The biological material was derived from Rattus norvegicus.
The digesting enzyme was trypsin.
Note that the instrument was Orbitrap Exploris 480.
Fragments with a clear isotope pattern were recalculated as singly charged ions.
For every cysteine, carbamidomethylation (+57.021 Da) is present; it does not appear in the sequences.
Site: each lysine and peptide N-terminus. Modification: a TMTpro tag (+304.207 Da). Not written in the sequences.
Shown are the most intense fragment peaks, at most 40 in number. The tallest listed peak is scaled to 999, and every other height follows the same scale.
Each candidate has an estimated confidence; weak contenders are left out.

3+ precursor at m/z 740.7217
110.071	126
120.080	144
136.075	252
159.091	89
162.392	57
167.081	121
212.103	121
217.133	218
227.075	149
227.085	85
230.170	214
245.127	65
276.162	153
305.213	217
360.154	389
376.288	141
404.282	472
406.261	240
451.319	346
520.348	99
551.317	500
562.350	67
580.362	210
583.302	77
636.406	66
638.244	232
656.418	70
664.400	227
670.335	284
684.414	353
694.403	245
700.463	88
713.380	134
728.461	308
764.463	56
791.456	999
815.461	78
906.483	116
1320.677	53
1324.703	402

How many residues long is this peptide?
Length: 13 residues.

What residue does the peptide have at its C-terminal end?
Lysine, written K.

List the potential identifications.
VM(+15.99)LQPFDYDPNEK, 99%

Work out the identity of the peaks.
immonium F	120.080
immonium Y	136.075
internal PN	212.103
internal PF-CO	217.133
internal PF	245.127
tag ion	305.213
internal PFD	360.154
a1	376.288
b1	404.282
y1	451.319
b2	551.317
y2-H2O	562.350
y2	580.362
a3	636.406
internal PFDYD	638.244
b3	664.400
y3	694.403
b4-CH4SO	728.461
y4	791.456
y5	906.483

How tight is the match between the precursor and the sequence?
The theoretical value, m/z 740.7216, yields a relative error of +0.1 ppm.

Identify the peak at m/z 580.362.
Peak m/z 580.362 -> y2: the last 2 residues (EK), charge 1+.

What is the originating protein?
Vesicle-associated membrane protein-associated protein A (Vapa, Q9Z270), residues 78 to 90 (shared; other genes: 1).

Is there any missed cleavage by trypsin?
Missed cleavages: none.